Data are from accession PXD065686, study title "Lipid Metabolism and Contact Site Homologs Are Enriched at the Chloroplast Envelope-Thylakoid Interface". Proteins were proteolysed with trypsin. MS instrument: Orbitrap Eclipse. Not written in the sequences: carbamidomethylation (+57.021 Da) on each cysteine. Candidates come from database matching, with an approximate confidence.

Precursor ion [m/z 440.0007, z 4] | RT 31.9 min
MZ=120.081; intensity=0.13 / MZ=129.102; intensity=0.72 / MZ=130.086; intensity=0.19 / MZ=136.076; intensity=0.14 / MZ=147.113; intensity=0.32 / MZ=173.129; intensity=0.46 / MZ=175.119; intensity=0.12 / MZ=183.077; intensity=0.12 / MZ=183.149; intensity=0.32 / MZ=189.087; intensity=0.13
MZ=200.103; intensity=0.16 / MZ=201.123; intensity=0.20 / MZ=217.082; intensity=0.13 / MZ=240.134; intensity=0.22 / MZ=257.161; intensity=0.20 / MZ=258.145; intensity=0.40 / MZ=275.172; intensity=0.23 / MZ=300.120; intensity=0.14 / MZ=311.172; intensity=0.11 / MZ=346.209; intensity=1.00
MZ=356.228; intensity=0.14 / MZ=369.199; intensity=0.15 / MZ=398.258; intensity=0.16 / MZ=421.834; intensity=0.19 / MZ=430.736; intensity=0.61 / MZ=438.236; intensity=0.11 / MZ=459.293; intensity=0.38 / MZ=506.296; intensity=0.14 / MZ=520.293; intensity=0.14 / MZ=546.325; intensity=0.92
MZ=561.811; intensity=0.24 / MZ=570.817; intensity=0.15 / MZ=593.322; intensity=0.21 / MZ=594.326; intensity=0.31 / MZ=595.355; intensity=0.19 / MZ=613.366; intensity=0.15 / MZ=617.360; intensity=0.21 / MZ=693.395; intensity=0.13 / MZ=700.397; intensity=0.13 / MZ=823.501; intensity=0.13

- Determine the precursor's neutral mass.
  A neutral mass of 1755.974 Da follows from (m/z − 1.00728) × 4.

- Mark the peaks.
  147.11 (y1); 275.17 (y2); 346.21 (y3); 459.29 (y4); 546.33 (y5); 617.36 (y6); 356.23 (b3); 613.37 (b5); 823.50 (b7); 520.29 (b9^2+); 570.82 (b10^2+); 129.10 (y1-H2O); 130.09 (y1-NH3); 257.16 (y2-H2O); 258.15 (y2-NH3); 700.40 (y7-H2O); 595.36 (b5-H2O); 693.40 (b6-NH3); 561.81 (b10-H2O^2+); 173.13 (int IS-CO); 189.09 (int SE-CO); 200.10 (int AQ); 201.12 (int IS); 217.08 (int SE)

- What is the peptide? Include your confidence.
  {"KNLKEPISETASLAQK": "99%"}

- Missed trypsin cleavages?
  missed=2; after K1 and K4.

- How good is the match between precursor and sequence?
  The calculated m/z is 440.0005, so the error is +0.4 ppm.

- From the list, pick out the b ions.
  b3, b5, b7, b9 and b10.

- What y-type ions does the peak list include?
  y1, y2, y3, y4, y5 and y6.